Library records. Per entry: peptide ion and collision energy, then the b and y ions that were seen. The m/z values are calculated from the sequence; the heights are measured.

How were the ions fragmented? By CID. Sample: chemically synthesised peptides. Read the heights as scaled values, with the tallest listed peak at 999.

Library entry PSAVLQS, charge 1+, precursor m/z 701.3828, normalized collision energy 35
<234.108, 30> <y2>
<256.129, 100> <b3>
<347.193, 60> <y3>
<355.198, 360> <b4>
<446.261, 30> <y4>
<468.282, 599> <b5>
<517.298, 50> <y5>
<596.340, 999> <b6>
<604.330, 10> <y6>

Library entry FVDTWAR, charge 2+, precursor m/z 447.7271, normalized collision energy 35
<175.119, 10> <y1>
<246.156, 30> <y2>
<247.144, 280> <b2>
<362.171, 60> <b3>
<432.235, 60> <y3>
<463.219, 30> <b4>
<533.283, 90> <y4>
<648.310, 999> <y5>
<649.298, 330> <b5>
<747.378, 30> <y6>

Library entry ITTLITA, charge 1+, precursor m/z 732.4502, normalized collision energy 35
<215.139, 10> <b2>
<316.187, 40> <b3>
<417.271, 20> <y4>
<429.271, 460> <b4>
<518.318, 40> <y5>
<542.355, 999> <b5>
<643.403, 350> <b6>

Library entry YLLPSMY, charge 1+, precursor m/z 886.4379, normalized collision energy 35
<313.122, 40> <y2>
<400.154, 10> <y3>
<497.206, 999> <y4>
<574.324, 70> <b5>
<610.291, 170> <y5>
<705.364, 470> <b6>

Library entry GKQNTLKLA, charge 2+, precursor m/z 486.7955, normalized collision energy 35
<186.124, 110> <b2>
<203.139, 160> <y2>
<314.182, 50> <b3>
<331.234, 120> <y3>
<385.730, 50> <b7^2>
<394.237, 20> <y7^2>
<428.225, 170> <b4>
<442.272, 999> <b8^2>
<444.318, 60> <y4>
<458.285, 40> <y8^2>
<529.273, 30> <b5>
<545.366, 40> <y5>
<642.357, 200> <b6>
<659.409, 120> <y6>
<770.452, 370> <b7>
<787.467, 160> <y7>

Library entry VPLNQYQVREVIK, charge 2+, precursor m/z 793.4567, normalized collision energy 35
<260.197, 50> <y2>
<310.213, 20> <b3>
<359.265, 30> <y3>
<424.255, 30> <b4>
<488.308, 30> <y4>
<517.803, 20> <y8^2>
<549.806, 20> <b9^2>
<552.314, 50> <b5>
<581.833, 20> <y9^2>
<614.328, 579> <b10^2>
<638.854, 170> <y10^2>
<644.409, 160> <y5>
<663.862, 539> <b11^2>
<695.396, 120> <y11^2>
<715.377, 40> <b6>
<720.404, 290> <b12^2>
<743.922, 999> <y12^2>
<843.436, 50> <b7>
<871.536, 100> <y7>
<942.504, 50> <b8>
<1034.599, 150> <y8>
<1098.605, 40> <b9>
<1162.658, 60> <y9>
<1227.648, 100> <b10>
<1276.701, 70> <y10>
<1326.716, 220> <b11>
<1389.785, 50> <y11>
<1439.801, 170> <b12>

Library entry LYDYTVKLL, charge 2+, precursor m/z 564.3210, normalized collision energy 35
<245.186, 117> <y2>
<277.155, 156> <b2>
<373.281, 130> <y3>
<392.182, 156> <b3>
<426.247, 13> <y7^2>
<442.232, 39> <b7^2>
<472.349, 91> <y4>
<498.774, 104> <b8^2>
<507.779, 65> <y8^2>
<555.245, 999> <b4>
<573.397, 104> <y5>
<656.293, 39> <b5>
<736.460, 130> <y6>
<755.361, 156> <b6>
<851.487, 558> <y7>
<883.456, 169> <b7>
<996.540, 195> <b8>
<1014.551, 39> <y8>

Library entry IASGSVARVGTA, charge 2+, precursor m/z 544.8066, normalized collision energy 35
<185.128, 160> <b2>
<191.103, 80> <y2>
<248.124, 80> <y3>
<272.160, 80> <b3>
<329.182, 220> <b4>
<347.193, 100> <y4>
<371.714, 120> <b8^2>
<380.719, 180> <y8^2>
<409.230, 80> <y9^2>
<416.214, 140> <b5>
<421.248, 60> <b9^2>
<449.759, 80> <b10^2>
<452.746, 519> <y10^2>
<488.265, 280> <y11^2>
<500.283, 999> <b11^2>
<503.294, 460> <y5>
<515.282, 659> <b6>
<574.331, 959> <y6>
<586.320, 100> <b7>
<673.399, 380> <y7>
<742.421, 500> <b8>
<760.431, 220> <y8>
<817.453, 200> <y9>
<841.489, 320> <b9>
<898.510, 220> <b10>
<904.485, 799> <y10>
<975.522, 80> <y11>

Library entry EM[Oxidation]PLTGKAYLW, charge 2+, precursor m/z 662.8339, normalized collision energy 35
<205.097, 409> <y1>
<277.085, 272> <b2>
<318.181, 500> <y2>
<340.692, 45> <y5^2>
<369.203, 45> <y6^2>
<387.197, 45> <b7^2>
<419.727, 68> <y7^2>
<422.715, 318> <b8^2>
<476.269, 91> <y8^2>
<481.245, 136> <y3>
<487.222, 386> <b4>
<504.247, 68> <b9^2>
<524.795, 772> <y9^2>
<552.282, 931> <y4>
<560.789, 704> <b10^2>
<588.270, 159> <b5>
<598.313, 159> <y10^2>
<645.291, 999> <b6>
<680.377, 91> <y5>
<737.398, 545> <y6>
<773.386, 45> <b7>
<838.446, 409> <y7>
<844.423, 182> <b8>
<1007.487, 114> <b9>
<1048.583, 749> <y9>
<1120.571, 522> <b10>
<1195.618, 23> <y10>

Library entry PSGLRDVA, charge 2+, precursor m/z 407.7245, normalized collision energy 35
<185.092, 250> <b2>
<189.123, 50> <y2>
<242.114, 40> <b3>
<256.153, 20> <b5^2>
<287.171, 30> <y5^2>
<313.666, 819> <b6^2>
<315.682, 20> <y6^2>
<355.198, 60> <b4>
<359.198, 20> <y7^2>
<363.201, 989> <b7^2>
<460.251, 90> <y4>
<511.299, 140> <b5>
<573.336, 60> <y5>
<626.326, 140> <b6>
<630.357, 999> <y6>
<717.389, 849> <y7>
<725.394, 90> <b7>

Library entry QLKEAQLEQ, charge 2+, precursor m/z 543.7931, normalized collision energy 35
<242.150, 111> <b2>
<276.119, 278> <y2>
<285.666, 111> <b5^2>
<370.245, 55> <b3>
<389.203, 721> <y3>
<423.222, 111> <y7^2>
<470.759, 389> <b8^2>
<479.764, 166> <y8^2>
<499.287, 389> <b4>
<517.262, 389> <y4>
<570.325, 222> <b5>
<588.299, 55> <y5>
<698.383, 278> <b6>
<717.341, 555> <y6>
<811.467, 444> <b7>
<845.436, 333> <y7>
<940.510, 999> <b8>

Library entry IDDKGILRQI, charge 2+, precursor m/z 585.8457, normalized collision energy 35
<229.118, 80> <b2>
<260.160, 20> <y2>
<344.145, 40> <b3>
<414.277, 210> <y7^2>
<416.262, 140> <y3>
<456.269, 50> <b8^2>
<472.240, 999> <b4>
<520.298, 979> <b9^2>
<529.346, 729> <y4>
<642.430, 150> <y5>
<699.451, 539> <y6>
<755.430, 60> <b7>
<827.546, 50> <y7>
<911.531, 60> <b8>
<942.573, 40> <y8>
<1039.589, 60> <b9>
<1057.600, 20> <y9>

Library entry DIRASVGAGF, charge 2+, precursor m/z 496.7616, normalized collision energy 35
<166.086, 360> <y1>
<223.108, 679> <y2>
<272.148, 10> <b5^2>
<294.145, 110> <y3>
<350.193, 60> <b7^2>
<351.166, 410> <y4>
<382.706, 30> <y8^2>
<385.219, 160> <b3>
<414.222, 420> <b9^2>
<439.248, 30> <y9^2>
<450.235, 370> <y5>
<456.257, 230> <b4>
<537.267, 150> <y6>
<543.289, 280> <b5>
<608.304, 50> <y7>
<642.357, 669> <b6>
<699.378, 230> <b7>
<764.405, 10> <y8>
<770.416, 999> <b8>
<827.437, 669> <b9>